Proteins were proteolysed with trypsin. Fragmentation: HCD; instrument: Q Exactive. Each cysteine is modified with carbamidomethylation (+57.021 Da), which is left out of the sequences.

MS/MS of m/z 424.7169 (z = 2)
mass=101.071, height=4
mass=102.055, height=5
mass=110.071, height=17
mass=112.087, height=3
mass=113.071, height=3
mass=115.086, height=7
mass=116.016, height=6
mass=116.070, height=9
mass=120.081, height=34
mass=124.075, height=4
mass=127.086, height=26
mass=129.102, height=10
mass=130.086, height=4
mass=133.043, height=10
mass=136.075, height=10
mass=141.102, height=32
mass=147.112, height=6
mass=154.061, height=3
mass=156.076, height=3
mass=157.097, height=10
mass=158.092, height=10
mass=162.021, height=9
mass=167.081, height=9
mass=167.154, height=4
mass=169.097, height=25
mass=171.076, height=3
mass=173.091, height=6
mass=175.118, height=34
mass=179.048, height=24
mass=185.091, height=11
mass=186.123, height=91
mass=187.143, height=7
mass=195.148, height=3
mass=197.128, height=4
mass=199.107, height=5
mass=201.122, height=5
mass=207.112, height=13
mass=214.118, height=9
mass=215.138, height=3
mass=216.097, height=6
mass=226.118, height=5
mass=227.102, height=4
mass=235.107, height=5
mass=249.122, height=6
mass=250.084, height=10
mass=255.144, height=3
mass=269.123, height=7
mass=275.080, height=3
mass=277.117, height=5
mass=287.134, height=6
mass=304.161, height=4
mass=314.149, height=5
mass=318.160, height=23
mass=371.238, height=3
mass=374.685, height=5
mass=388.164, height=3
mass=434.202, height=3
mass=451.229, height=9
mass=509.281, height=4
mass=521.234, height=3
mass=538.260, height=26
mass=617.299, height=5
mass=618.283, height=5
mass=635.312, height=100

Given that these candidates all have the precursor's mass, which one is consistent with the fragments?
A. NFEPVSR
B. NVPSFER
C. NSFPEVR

Choice B (NVPSFER).

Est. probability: 0.99
Ion assignments:
y1: 175.118
y2: 304.161
y3: 451.229
y4: 538.260
y5: 635.312
y5²⁺: 318.160
b2: 214.118
y1-NH3: 158.092
y2-NH3: 287.134
y3-NH3: 434.202
y4-NH3: 521.234
y5-H2O: 617.299
y5-NH3: 618.283
a2: 186.123
internal PS-CO: 157.097
internal PS-H2O: 167.081
internal PS: 185.091
internal VP: 197.128
internal SF-CO: 207.112
internal SF: 235.107
internal FE-CO: 249.122
internal FE: 277.117
imm(E): 102.055
imm(R-NH3): 112.087
imm(F): 120.081